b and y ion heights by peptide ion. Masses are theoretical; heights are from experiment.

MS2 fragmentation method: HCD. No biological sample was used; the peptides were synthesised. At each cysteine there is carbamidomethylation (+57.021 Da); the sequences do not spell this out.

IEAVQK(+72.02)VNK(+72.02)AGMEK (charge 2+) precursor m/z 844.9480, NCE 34
147.113 175 y1
243.134 999 b2
276.155 128 y2
314.171 887 b3
407.196 84 y3
413.239 97 b4
464.217 385 y4
535.254 382 y5
541.298 53 b5
638.832 27 y10^2
735.371 237 y6
788.406 68 y13^2
849.413 567 y7
948.482 566 y8
1148.598 449 y9
1276.657 202 y10
1375.725 103 y11
1446.762 126 y12
1575.805 38 y13

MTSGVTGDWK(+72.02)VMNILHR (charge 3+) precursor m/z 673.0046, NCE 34
175.119 999 y1
233.095 244 b2
312.178 281 y2
377.149 47 b4
425.262 305 y3
476.217 30 b5
538.346 127 y4
541.811 36 y8^2
577.265 27 b6
634.850 91 y9^2
652.389 407 y5
692.364 40 y10^2
720.874 98 y11^2
771.398 225 y12^2
783.429 870 y6
849.443 97 y14^2
882.498 913 y7
892.959 138 y15^2
943.483 21 y16^2
1082.614 483 y8
1268.693 207 y9
1383.720 97 y10
1440.742 247 y11
1541.789 162 y12

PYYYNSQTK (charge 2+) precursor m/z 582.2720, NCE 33
147.113 52 y1
248.160 134 y2
261.123 534 b2
376.219 72 y3
424.187 148 b3
452.214 6 y7^2
463.251 216 y4
577.294 264 y5
587.250 24 b4
701.293 20 b5
740.357 507 y6
788.325 14 b6
903.421 999 y7
916.384 9 b7
1066.484 615 y8

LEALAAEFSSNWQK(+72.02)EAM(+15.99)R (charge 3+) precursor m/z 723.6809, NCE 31
175.119 629 y1
243.134 999 b2
314.171 808 b3
322.154 431 y2
361.679 84 y5^2
393.191 299 y3
425.708 30 y6^2
427.255 204 b4
498.292 69 b5
518.748 31 y7^2
522.234 593 y4
569.329 26 b6
619.285 21 y9^2
698.372 63 b7
722.350 528 y5
736.335 82 y11^2
845.440 126 b8
850.409 369 y6
924.444 52 b16^2
928.436 94 y15^2
932.472 117 b9
1028.476 17 y17^2
1036.488 398 y7
1133.547 5 b11
1150.531 19 y8
1237.563 110 y9
1319.627 16 b12
1324.595 150 y10
1471.663 19 y11
1600.706 16 y12

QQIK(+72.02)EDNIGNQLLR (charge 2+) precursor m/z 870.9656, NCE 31
175.119 600 y1
257.124 732 b2
288.203 268 y2
370.208 357 b3
401.287 229 y3
529.346 85 y4
570.325 71 b4
643.389 140 y5
670.826 33 b11^2
686.365 34 y11^2
700.410 999 y6
727.368 4 b12^2
783.910 42 b13^2
813.494 275 y7
814.394 19 b6
927.537 319 y8
928.437 27 b7
1041.521 3 b8
1042.564 603 y9
1098.543 15 b9
1171.607 812 y10
1340.644 15 b11
1371.723 553 y11
1484.807 390 y12
1566.812 14 b13

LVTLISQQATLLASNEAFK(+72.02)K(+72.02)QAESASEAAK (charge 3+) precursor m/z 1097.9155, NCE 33
147.113 323 y1
213.160 492 b2
218.150 406 y2
289.187 566 y3
314.207 565 b3
418.230 183 y4
427.292 438 b4
505.262 621 y5
576.299 325 y6
627.408 99 b6
663.331 654 y7
792.373 479 y8
863.411 752 y9
954.562 134 b9
991.469 777 y10
1191.585 999 y11
1391.701 442 y12
1538.770 303 y13
1609.807 272 y14

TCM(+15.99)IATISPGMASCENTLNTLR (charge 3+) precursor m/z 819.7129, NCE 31
175.119 999 y1
288.203 39 y2
389.251 153 y3
416.238 105 y7^2
503.294 343 y4
593.242 8 b5
616.378 152 y5
717.425 161 y6
733.840 143 y13^2
831.468 527 y7
894.406 62 b8
960.511 333 y8
1048.480 158 b10
1178.542 146 y21^2
1207.574 90 y10
1409.651 16 y12

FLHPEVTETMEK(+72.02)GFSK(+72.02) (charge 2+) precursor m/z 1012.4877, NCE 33
110.071 173 Imm-H
219.134 507 y1
306.166 999 y2
398.219 352 b3
453.234 102 y3
477.240 201 b8^2
510.256 80 y4
624.314 121 b5
723.382 113 b6
824.430 58 b7
953.473 92 b8
1054.520 95 b9
1185.561 82 b10
1314.604 222 b11
1514.720 70 b12
1571.741 70 b13

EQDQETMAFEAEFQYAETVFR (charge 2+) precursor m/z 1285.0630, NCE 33
175.119 775 y1
258.108 385 b2
522.303 323 y4
651.346 340 y5
722.383 425 y6
885.446 303 y7
1013.505 505 y8
1160.573 429 y9
1360.653 726 y11
1489.696 707 y12
1636.764 999 y13
1707.801 628 y14
1939.890 401 y16

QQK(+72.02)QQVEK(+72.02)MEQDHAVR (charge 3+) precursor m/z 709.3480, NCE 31
175.119 999 y1
229.124 150 b3^2
241.645 145 y4^2
257.124 395 b2
274.187 223 y2
299.159 66 y5^2
345.224 401 y3
357.182 162 b5^2
363.188 70 y6^2
406.717 19 b6^2
427.709 144 y7^2
457.241 319 b3
482.283 597 y4
493.230 284 y8^2
571.296 5 b8^2
585.299 121 b4
593.288 333 y9^2
597.310 393 y5
657.809 272 y10^2
707.343 293 y11^2
713.358 115 b5
725.369 397 y6
765.367 10 b11^2
771.372 218 y12^2
812.426 47 b6
835.402 107 y13^2
854.411 631 y7
935.460 211 y14^2
941.469 126 b7
985.452 611 y8
999.489 2 y15^2
1141.585 12 b8
1185.568 333 y9
1314.611 201 y10
1401.668 11 b10
1413.679 71 y11
1541.738 19 y12
1669.796 7 y13

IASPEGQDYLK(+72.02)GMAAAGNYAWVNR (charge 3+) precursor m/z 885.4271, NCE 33
175.119 312 y1
185.128 185 b2
272.160 131 b3
289.162 139 y2
388.230 197 y3
498.256 35 b5
574.310 328 y4
637.817 107 b11^2
645.347 326 y5
666.328 199 b12^2
683.336 71 b7
798.363 56 b8
808.410 239 y6
922.453 173 y7
961.426 132 b9
979.474 999 y8
1050.502 737 y18^2
1050.512 737 y9
1074.510 170 b10
1121.549 521 y10
1143.534 35 y20^2
1192.586 327 y11
1274.626 63 b11
1323.626 50 y12
1331.648 202 b12
1380.648 227 y13
1580.764 34 y14

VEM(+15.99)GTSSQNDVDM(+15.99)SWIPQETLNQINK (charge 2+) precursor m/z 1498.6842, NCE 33
261.156 101 y2
374.240 54 y3
376.154 44 b3
502.298 67 y4
616.341 184 y5
729.425 44 y6
830.473 114 y7
1184.627 999 y10
1297.711 97 y11

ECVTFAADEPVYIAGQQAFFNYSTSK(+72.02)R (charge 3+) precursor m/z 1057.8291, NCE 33
175.119 374 y1
375.235 107 y2
462.267 178 y3
563.315 242 y4
650.347 614 y5
813.410 387 y6
927.453 716 y7
1074.521 964 y8
1221.590 999 y9
1232.593 49 y21^2
1292.627 884 y10
1420.686 429 y11
1548.744 132 y12
1605.766 431 y13
1676.803 363 y14
1789.887 108 y15
1952.950 52 y16

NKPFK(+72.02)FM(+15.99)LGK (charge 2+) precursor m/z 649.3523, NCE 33
147.113 86 y1
204.134 165 y2
243.145 150 b2
317.218 89 y3
340.198 13 b3
344.195 13 b5^2
464.254 105 y4
479.757 28 y7^2
528.283 360 y8^2
611.322 162 y5
687.382 17 b5
811.438 152 y6
834.451 13 b6
958.507 148 y7
981.486 16 b7
1055.559 999 y8